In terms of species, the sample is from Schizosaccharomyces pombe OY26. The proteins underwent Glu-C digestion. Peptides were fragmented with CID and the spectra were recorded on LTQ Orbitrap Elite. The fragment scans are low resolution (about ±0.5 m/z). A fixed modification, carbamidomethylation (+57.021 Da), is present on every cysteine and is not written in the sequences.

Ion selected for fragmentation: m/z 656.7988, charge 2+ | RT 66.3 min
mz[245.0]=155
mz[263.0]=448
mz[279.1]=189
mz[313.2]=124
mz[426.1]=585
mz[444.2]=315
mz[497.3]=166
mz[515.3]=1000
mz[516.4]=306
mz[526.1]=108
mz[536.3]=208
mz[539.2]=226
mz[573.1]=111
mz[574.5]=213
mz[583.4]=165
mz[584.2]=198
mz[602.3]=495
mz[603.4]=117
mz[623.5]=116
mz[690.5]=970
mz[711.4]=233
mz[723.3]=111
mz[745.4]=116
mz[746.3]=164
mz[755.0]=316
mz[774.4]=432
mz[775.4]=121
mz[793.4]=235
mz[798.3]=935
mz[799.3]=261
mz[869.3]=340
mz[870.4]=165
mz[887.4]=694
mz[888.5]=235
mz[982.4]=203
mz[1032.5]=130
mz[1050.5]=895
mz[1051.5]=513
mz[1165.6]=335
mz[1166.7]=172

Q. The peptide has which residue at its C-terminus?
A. Glutamate, i.e. E.

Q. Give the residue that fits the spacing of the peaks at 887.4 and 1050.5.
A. They sit 163.1 apart, and that matches tyrosine (Y) (residue mass 163.1).

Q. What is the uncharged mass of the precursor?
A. Neutral mass = 2 × (m/z − 1.00728) = 1311.583 Da.

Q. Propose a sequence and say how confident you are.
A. SDKLASGDLYDE (99%)

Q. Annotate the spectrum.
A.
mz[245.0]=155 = y2-H2O
mz[263.0]=448 = y2
mz[279.1]=189 = ?
mz[313.2]=124 = b3-H2O
mz[426.1]=585 = y3
mz[444.2]=315 = b4
mz[497.3]=166 = b5-H2O
mz[515.3]=1000 = b5
mz[516.4]=306 = b5 13C
mz[526.1]=108 = ?
mz[536.3]=208 = ?
mz[539.2]=226 = y4
mz[573.1]=111 = ?
mz[574.5]=213 = ?
mz[583.4]=165 = b11^2
mz[584.2]=198 = b6-H2O
mz[602.3]=495 = b6
mz[603.4]=117 = b6 13C
mz[623.5]=116 = ?
mz[690.5]=970 = ?
mz[711.4]=233 = y6
mz[723.3]=111 = ?
mz[745.4]=116 = ?
mz[746.3]=164 = ?
mz[755.0]=316 = ?
mz[774.4]=432 = b8
mz[775.4]=121 = b8 13C
mz[793.4]=235 = ?
mz[798.3]=935 = y7
mz[799.3]=261 = y7 13C
mz[869.3]=340 = y8
mz[870.4]=165 = ?
mz[887.4]=694 = b9
mz[888.5]=235 = b9 13C
mz[982.4]=203 = y9
mz[1032.5]=130 = b10-H2O
mz[1050.5]=895 = b10
mz[1051.5]=513 = b10 13C
mz[1165.6]=335 = b11
mz[1166.7]=172 = b11 13C